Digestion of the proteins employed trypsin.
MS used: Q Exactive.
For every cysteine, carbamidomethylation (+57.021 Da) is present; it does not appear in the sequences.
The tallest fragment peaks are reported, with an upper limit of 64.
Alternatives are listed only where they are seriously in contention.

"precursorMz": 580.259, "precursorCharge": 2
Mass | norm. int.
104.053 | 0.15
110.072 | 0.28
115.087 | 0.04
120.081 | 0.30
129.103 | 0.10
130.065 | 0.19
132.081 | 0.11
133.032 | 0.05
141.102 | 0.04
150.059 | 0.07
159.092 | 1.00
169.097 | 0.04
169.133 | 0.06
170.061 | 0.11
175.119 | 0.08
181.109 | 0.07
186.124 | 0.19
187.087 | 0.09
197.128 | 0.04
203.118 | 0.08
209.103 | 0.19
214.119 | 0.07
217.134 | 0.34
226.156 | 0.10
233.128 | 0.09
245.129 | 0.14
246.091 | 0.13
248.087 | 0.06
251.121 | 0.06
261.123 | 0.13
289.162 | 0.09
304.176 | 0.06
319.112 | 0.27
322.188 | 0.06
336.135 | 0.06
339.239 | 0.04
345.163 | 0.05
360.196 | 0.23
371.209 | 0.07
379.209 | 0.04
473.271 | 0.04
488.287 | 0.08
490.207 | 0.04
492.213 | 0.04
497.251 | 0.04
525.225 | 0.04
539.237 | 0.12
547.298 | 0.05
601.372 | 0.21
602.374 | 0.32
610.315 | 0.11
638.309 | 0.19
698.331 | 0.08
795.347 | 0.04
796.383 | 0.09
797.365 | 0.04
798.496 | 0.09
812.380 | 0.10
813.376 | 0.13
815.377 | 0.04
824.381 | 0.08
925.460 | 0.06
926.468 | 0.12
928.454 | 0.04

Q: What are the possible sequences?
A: HAIGCVWWM (high)

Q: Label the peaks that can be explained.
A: 150.059 -> y1; 336.135 -> y2; 209.103 -> b2; 322.188 -> b3; 379.209 -> b4; 539.237 -> b5; 638.309 -> b6; 824.381 -> b7; 304.176 -> b3-H2O; 261.123 -> b5-H2O^2+; 181.109 -> a2; 610.315 -> a6; 104.053 -> imm. M; 110.072 -> imm. H; 159.092 -> imm. W

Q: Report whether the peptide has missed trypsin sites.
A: It has none.

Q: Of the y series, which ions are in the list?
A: y1 and y2.

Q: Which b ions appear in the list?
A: b2, b3, b4, b5, b6 and b7.